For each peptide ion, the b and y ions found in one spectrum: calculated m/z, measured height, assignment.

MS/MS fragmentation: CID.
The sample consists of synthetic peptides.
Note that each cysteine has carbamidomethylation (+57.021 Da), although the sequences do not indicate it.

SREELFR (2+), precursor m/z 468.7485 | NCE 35
    175.119; 0.54 <y1>
    244.140; 0.16 <b2>
    251.616; 0.01 <b4++>
    282.661; 0.01 <y4++>
    308.158; 0.01 <b5++>
    322.187; 0.23 <y2>
    347.182; 0.01 <y5++>
    373.183; 0.18 <b3>
    381.693; 0.01 <b6++>
    425.233; 0.13 <y6++>
    435.271; 0.77 <y3>
    502.226; 0.70 <b4>
    564.314; 0.50 <y4>
    615.310; 0.72 <b5>
    693.357; 0.98 <y5>
    762.378; 1.00 <b6>
    849.458; 0.01 <y6>

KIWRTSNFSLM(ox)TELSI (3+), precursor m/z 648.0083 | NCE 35
    219.134; 0.07 <y2>
    242.186; 0.01 <b2>
    292.687; 0.01 <b4++>
    332.218; 0.02 <y3>
    343.211; 0.01 <b5++>
    461.261; 0.01 <y4>
    517.283; 0.05 <b8++>
    560.799; 0.03 <b9++>
    562.308; 0.04 <y5>
    584.367; 0.02 <b4>
    617.341; 0.06 <b10++>
    685.414; 0.01 <b5>
    690.858; 0.04 <b11++>
    709.344; 0.03 <y6>
    741.382; 0.04 <b12++>
    772.446; 0.03 <b6>
    805.903; 0.34 <b13++>
    822.428; 0.02 <y7>
    850.919; 0.03 <y14++>
    862.445; 1.00 <b14++>
    886.489; 0.01 <b7>
    905.961; 0.74 <b15++>
    909.460; 0.03 <y8>
    1033.558; 0.01 <b8>
    1056.528; 0.01 <y9>
    1120.590; 0.01 <b9>
    1170.571; 0.01 <y10>
    1257.603; 0.01 <y11>
    1358.651; 0.01 <y12>
    1380.709; 0.01 <b11>
    1514.752; 0.01 <y13>

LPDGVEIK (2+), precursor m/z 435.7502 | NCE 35
    147.113; 0.02 <y1>
    211.144; 0.05 <b2>
    260.197; 0.19 <y2>
    273.168; 0.01 <y5++>
    326.171; 0.02 <b3>
    330.682; 0.01 <y6++>
    379.208; 1.00 <y7++>
    383.193; 0.01 <b4>
    389.239; 0.01 <y3>
    482.261; 0.01 <b5>
    488.308; 0.01 <y4>
    545.329; 0.05 <y5>
    611.304; 0.17 <b6>
    660.356; 0.24 <y6>
    724.388; 0.02 <b7>
    757.409; 0.25 <y7>

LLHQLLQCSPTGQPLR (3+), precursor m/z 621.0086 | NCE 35
    175.119; 0.01 <y1>
    227.175; 0.01 <b2>
    257.161; 0.01 <y4++>
    288.203; 0.01 <y2>
    336.195; 0.01 <y6++>
    359.734; 0.01 <b6++>
    364.234; 0.03 <b3>
    384.722; 0.71 <y7++>
    385.256; 0.71 <y3>
    423.763; 0.10 <b7++>
    428.238; 0.12 <y8++>
    492.293; 0.05 <b4>
    503.779; 0.22 <b8++>
    508.253; 0.21 <y9++>
    513.314; 0.07 <y4>
    547.295; 0.87 <b9++>
    570.336; 0.15 <y5>
    572.282; 0.19 <y10++>
    595.821; 0.06 <b10++>
    605.377; 0.09 <b5>
    628.824; 0.02 <y11++>
    646.345; 0.11 <b11++>
    671.383; 0.10 <y6>
    674.856; 0.05 <b12++>
    718.461; 0.16 <b6>
    738.885; 0.25 <b13++>
    749.396; 0.02 <y13++>
    768.436; 1.00 <y7>
    787.411; 0.01 <b14++>
    817.925; 0.03 <y14++>
    843.953; 0.11 <b15++>
    846.520; 0.14 <b7>
    855.468; 0.16 <y8>
    874.467; 0.01 <y15++>
    1006.550; 0.07 <b8>
    1015.499; 0.09 <y9>
    1093.582; 0.22 <b9>
    1143.557; 0.01 <y10>
    1256.642; 0.01 <y11>
    1348.704; 0.01 <b12>

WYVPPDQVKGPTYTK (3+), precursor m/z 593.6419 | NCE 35
    248.160; 0.01 <y2>
    305.166; 0.06 <y5++>
    350.150; 0.26 <b2>
    397.724; 0.01 <y7++>
    411.224; 0.01 <y3>
    447.258; 0.01 <y8++>
    449.218; 0.17 <b3>
    511.287; 0.02 <y9++>
    512.271; 0.01 <y4>
    546.271; 0.01 <b4>
    557.290; 0.01 <b9++>
    568.801; 0.01 <y10++>
    585.801; 0.01 <b10++>
    609.324; 0.01 <y5>
    617.327; 0.07 <y11++>
    634.327; 0.01 <b11++>
    643.324; 0.01 <b5>
    665.854; 0.82 <y12++>
    666.346; 0.73 <y6>
    715.388; 1.00 <y13++>
    758.351; 0.01 <b6>
    766.383; 0.01 <b13++>
    794.441; 0.01 <y7>
    796.920; 0.15 <y14++>
    816.906; 0.02 <b14++>
    886.409; 0.01 <b7>
    893.509; 0.01 <y8>
    985.478; 0.01 <b8>
    1021.568; 0.01 <y9>
    1136.595; 0.01 <y10>
    1233.647; 0.01 <y11>

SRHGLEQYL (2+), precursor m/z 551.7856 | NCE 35
    244.140; 0.07 <b2>
    276.156; 0.01 <b5++>
    295.165; 0.13 <y2>
    340.677; 0.04 <b6++>
    381.199; 0.03 <b3>
    404.707; 0.58 <b7++>
    423.224; 0.02 <y3>
    430.219; 0.01 <y7++>
    438.221; 0.04 <b4>
    486.238; 1.00 <b8++>
    508.270; 0.01 <y8++>
    551.305; 0.01 <b5>
    552.266; 0.01 <y4>
    665.350; 0.01 <y5>
    680.347; 0.16 <b6>
    722.372; 0.01 <y6>
    808.406; 0.29 <b7>
    859.431; 0.09 <y7>
    971.469; 0.02 <b8>

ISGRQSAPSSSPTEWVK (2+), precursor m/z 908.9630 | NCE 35
    258.145; 0.01 <b3>
    399.217; 0.02 <b8++>
    414.246; 0.12 <b4>
    432.261; 0.30 <y3>
    442.733; 0.02 <b9++>
    467.237; 0.02 <y8++>
    486.249; 0.03 <b10++>
    542.305; 0.10 <b5>
    559.280; 0.05 <y10++>
    561.303; 0.06 <y4>
    578.291; 0.02 <b12++>
    628.815; 0.05 <b13++>
    629.337; 0.19 <b6>
    638.314; 0.02 <y12++>
    662.351; 0.06 <y5>
    693.336; 0.12 <b14++>
    700.374; 1.00 <b7>
    702.344; 0.04 <y13++>
    759.404; 0.58 <y6>
    780.394; 0.14 <y14++>
    786.376; 0.33 <b15++>
    797.426; 0.10 <b8>
    808.905; 0.29 <y15++>
    835.910; 0.56 <b16++>
    846.436; 0.33 <y7>
    852.421; 0.29 <y16++>
    884.458; 0.20 <b9>
    933.468; 0.07 <y8>
    971.490; 0.32 <b10>
    1020.500; 0.05 <y9>
    1058.522; 0.70 <b11>
    1117.552; 0.99 <y10>
    1155.575; 0.03 <b12>
    1188.589; 0.14 <y11>
    1256.623; 0.17 <b13>
    1275.622; 0.09 <y12>
    1385.666; 0.75 <b14>
    1403.680; 0.04 <y13>
    1571.745; 0.24 <b15>
    1670.813; 0.25 <b16>

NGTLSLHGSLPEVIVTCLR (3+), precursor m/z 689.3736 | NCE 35
    273.119; 0.02 <b3>
    275.144; 0.01 <y4++>
    288.203; 0.18 <y2>
    324.679; 0.01 <y5++>
    362.193; 0.01 <b7++>
    381.221; 0.04 <y6++>
    386.203; 0.01 <b4>
    430.755; 0.02 <y7++>
    434.220; 0.01 <b9++>
    448.234; 0.22 <y3>
    473.235; 0.09 <b5>
    490.762; 0.05 <b10++>
    495.276; 0.01 <y8++>
    539.288; 0.03 <b11++>
    549.281; 0.38 <y4>
    586.320; 0.02 <b6>
    603.809; 0.21 <b12++>
    648.350; 0.42 <y5>
    653.344; 0.80 <b13++>
    672.371; 0.07 <y12++>
    709.886; 0.93 <b14++>
    723.378; 0.02 <b7>
    740.901; 0.02 <y13++>
    759.420; 0.83 <b15++>
    761.434; 0.26 <y6>
    797.443; 0.02 <y14++>
    809.944; 1.00 <b16++>
    840.959; 0.04 <y15++>
    860.502; 0.07 <y7>
    867.432; 0.08 <b9>
    889.959; 0.04 <b17++>
    948.025; 0.12 <y17++>
    976.535; 0.21 <y18++>
    980.516; 0.80 <b10>
    989.545; 0.03 <y8>
    1086.598; 0.04 <y9>
    1199.682; 0.01 <y10>
    1206.611; 0.06 <b12>
    1305.680; 0.08 <b13>
    1343.735; 0.01 <y12>
    1418.764; 0.01 <b14>
    1517.832; 0.01 <b15>

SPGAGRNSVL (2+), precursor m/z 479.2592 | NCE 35
    185.092; 0.05 <b2>
    231.170; 0.02 <y2>
    242.114; 0.11 <b3>
    263.640; 0.01 <b6++>
    294.677; 0.01 <y5++>
    313.151; 0.08 <b4>
    318.202; 0.01 <y3>
    320.662; 0.03 <b7++>
    323.188; 0.01 <y6++>
    358.706; 0.02 <y7++>
    364.178; 0.10 <b8++>
    370.172; 0.09 <b5>
    387.217; 0.06 <y8++>
    413.712; 1.00 <b9++>
    432.245; 0.01 <y4>
    435.743; 0.34 <y9++>
    526.273; 0.03 <b6>
    588.346; 0.02 <y5>
    640.316; 0.02 <b7>
    645.368; 0.24 <y6>
    716.405; 0.06 <y7>
    727.348; 0.07 <b8>
    773.426; 0.21 <y8>
    826.417; 0.14 <b9>
    870.479; 0.01 <y9>

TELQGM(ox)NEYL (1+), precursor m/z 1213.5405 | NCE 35
    344.182; 0.01 <b3>
    424.208; 0.01 <y3>
    472.240; 0.01 <b4>
    529.262; 0.01 <b5>
    538.251; 0.01 <y4>
    676.297; 0.10 <b6>
    685.286; 0.04 <y5>
    742.308; 0.22 <y6>
    790.340; 0.09 <b7>
    870.366; 0.25 <y7>
    919.383; 0.85 <b8>
    983.450; 0.73 <y8>
    1082.446; 1.00 <b9>
    1112.493; 0.01 <y9>